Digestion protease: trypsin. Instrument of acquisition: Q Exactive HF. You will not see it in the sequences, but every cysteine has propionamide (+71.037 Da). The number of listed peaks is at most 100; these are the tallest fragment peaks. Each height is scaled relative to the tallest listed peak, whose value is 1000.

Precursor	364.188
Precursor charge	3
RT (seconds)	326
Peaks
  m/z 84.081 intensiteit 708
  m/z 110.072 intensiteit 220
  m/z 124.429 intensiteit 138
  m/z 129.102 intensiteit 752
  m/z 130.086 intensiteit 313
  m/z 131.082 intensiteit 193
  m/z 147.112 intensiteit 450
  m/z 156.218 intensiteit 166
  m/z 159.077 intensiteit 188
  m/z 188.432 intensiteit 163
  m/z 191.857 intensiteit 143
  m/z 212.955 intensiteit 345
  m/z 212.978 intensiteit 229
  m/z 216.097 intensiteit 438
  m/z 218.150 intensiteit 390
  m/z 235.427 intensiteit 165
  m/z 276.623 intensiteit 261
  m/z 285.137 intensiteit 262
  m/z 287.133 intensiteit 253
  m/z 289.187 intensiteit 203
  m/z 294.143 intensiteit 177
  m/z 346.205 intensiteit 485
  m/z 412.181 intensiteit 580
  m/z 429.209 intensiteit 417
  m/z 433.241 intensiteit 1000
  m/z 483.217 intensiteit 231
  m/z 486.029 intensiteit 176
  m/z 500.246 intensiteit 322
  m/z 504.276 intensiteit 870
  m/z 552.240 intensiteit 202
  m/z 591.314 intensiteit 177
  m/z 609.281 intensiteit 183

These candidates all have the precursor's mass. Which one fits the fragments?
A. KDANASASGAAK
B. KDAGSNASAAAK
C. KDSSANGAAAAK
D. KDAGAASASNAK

Best fit: A
The b and y ions that match come to 10 for A, 4 for B, 3 for C and 2 for D.

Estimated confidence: confident
Fragment assignments: 433.241 (y5) | 504.276 (y6) | 129.102 (y1-H2O) | 84.081 (immonium K-NH3) | 412.181 (b4-NH3) | 346.205 (y4) | 147.112 (y1) | 216.097 (internal-ASG) | 429.209 (b4) | 218.150 (y2) | 500.246 (b5) | 130.086 (y1-NH3) | 285.137 (b6-H2O++) | 287.133 (internal-ASGA) | 483.217 (b5-NH3) | 289.187 (y3) | 131.082 (internal-AS-CO) | 159.077 (internal-AS) | 294.143 (b6++) | 591.314 (y7)